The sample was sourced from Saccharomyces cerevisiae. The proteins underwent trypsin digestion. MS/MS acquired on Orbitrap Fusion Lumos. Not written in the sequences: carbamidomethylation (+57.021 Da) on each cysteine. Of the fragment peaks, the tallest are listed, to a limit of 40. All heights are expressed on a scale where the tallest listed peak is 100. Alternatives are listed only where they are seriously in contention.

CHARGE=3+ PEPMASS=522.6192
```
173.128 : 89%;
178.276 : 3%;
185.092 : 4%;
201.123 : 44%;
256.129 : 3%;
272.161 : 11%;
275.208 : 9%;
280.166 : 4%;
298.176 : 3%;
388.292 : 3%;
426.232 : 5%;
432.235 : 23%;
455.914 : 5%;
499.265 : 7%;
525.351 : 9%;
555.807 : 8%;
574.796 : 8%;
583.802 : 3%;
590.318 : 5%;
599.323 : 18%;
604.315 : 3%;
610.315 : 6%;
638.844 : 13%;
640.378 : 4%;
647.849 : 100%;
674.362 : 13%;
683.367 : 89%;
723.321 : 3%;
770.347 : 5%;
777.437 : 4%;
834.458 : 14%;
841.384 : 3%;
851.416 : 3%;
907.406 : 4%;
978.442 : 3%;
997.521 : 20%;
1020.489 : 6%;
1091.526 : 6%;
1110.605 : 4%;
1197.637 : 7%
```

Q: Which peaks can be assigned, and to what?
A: 173.128 [a2] | 185.092 [int(PS)] | 201.123 [b2] | 256.129 [int(APS)] | 272.161 [b3] | 275.208 [y2] | 280.166 [int(PSI-H2O)] | 298.176 [int(PSI)] | 388.292 [y3] | 432.235 [y11³⁺] | 455.914 [y12³⁺] | 499.265 [y8²⁺] | 525.351 [y4] | 555.807 [y9²⁺] | 590.318 [y10-H2O²⁺] | 599.323 [y10²⁺] | 638.844 [y11-H2O²⁺] | 640.378 [y5] | 647.849 [y11²⁺] | 674.362 [y12-H2O²⁺] | 683.367 [y12²⁺] | 777.437 [y6] | 834.458 [y7] | 997.521 [y8] | 1110.605 [y9] | 1197.637 [y10]

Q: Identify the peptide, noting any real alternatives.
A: SLAPSIYGHDHIKK (confident)